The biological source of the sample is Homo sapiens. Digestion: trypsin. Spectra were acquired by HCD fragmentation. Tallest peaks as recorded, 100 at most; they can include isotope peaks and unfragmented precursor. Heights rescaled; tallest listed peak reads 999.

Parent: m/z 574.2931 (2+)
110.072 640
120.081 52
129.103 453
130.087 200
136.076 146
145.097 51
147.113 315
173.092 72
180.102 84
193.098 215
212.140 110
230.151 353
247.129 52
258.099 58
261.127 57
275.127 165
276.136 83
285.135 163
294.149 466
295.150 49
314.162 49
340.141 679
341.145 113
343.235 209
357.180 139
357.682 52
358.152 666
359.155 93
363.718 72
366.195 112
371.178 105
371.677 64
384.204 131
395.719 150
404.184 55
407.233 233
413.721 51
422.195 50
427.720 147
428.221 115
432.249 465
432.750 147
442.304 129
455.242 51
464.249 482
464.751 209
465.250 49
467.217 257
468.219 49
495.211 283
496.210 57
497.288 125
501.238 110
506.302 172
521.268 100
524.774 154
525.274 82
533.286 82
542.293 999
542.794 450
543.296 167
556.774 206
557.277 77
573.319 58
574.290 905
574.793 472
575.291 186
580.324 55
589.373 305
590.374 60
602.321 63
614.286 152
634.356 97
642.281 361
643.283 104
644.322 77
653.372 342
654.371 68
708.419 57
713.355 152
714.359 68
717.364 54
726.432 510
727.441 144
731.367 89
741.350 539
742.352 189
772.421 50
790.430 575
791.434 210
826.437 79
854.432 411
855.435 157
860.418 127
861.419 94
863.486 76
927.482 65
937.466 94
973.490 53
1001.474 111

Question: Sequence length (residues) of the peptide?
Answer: Peptide length = 9 residues.

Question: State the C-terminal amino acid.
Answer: K, that is, lysine.

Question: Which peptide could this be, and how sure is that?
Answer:
#1 GYHHFVLM[Oxidation]K: 99%

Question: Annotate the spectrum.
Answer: 542.293 is precursor-CH4SO^2, 574.290 is precursor^2, 340.141 is b3-H2O, 358.152 is b3, 110.072 is imm. H, 790.430 is y6, 741.350 is b6, 726.432 is y6-CH4SO, 464.249 is y7^2, 574.793 is precursor^2+i, 294.149 is y2, 432.249 is y7-CH4SO^2, 129.103 is y1-H2O, 542.794 is precursor-CH4SO^2+i, 854.432 is b7, 642.281 is b5, 230.151 is y2-CH4SO, 653.372 is y5, 147.113 is y1, 589.373 is y5-CH4SO, 495.211 is b4, 467.217 is a4, 407.233 is y3, 193.098 is a2, 791.434 is y6+i, 343.235 is y3-CH4SO, 464.751 is y7^2+i, 130.087 is y1-NH3, 742.352 is b6+i, 575.291 is precursor^2+2i, 506.302 is y4, 543.296 is precursor-CH4SO^2+2i, 275.127 is internal-HH, 285.135 is internal-HF, 855.435 is b7+i, 713.355 is a6, 614.286 is a5, 395.719 is y6^2, 432.750 is y7-CH4SO^2+i, 427.720 is b7^2, 136.076 is imm. Y, 727.441 is y6-CH4SO+i, 384.204 is internal-HFV, 442.304 is y4-CH4SO, 497.288 is internal-HFVL, 428.221 is b7^2+i, 341.145 is b3-H2O+i, 1001.474 is b8, 501.238 is b8^2, 371.178 is b6^2, 643.283 is b5+i, 521.268 is internal-HHFV, 937.466 is b8-CH4SO, 359.155 is b3+i, 826.437 is a7, 863.486 is y7-CH4SO, 363.718 is y6-CH4SO^2, 714.359 is a6+i, 654.371 is y5+i, 927.482 is y7, 371.677 is b6^2+i, 590.374 is y5-CH4SO+i, 261.127 is internal-LM[Oxidation], 496.210 is b4+i, 247.129 is internal-HH-CO, 120.081 is imm. F, 422.195 is internal-HHF, 295.150 is y2+i, 465.250 is y7^2+2i, 468.219 is a4+i

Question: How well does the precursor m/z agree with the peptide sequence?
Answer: The error is +6.3 ppm relative to the theoretical m/z of 574.2895.

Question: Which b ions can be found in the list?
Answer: b3, b4, b5, b6, b7 and b8.

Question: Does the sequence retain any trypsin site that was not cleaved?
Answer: No, none.

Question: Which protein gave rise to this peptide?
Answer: Leukocyte immunoglobulin-like receptor subfamily A member 6 (LILRA6, Q6PI73), residues 149 to 157 (other genes whose proteins hold it: 1).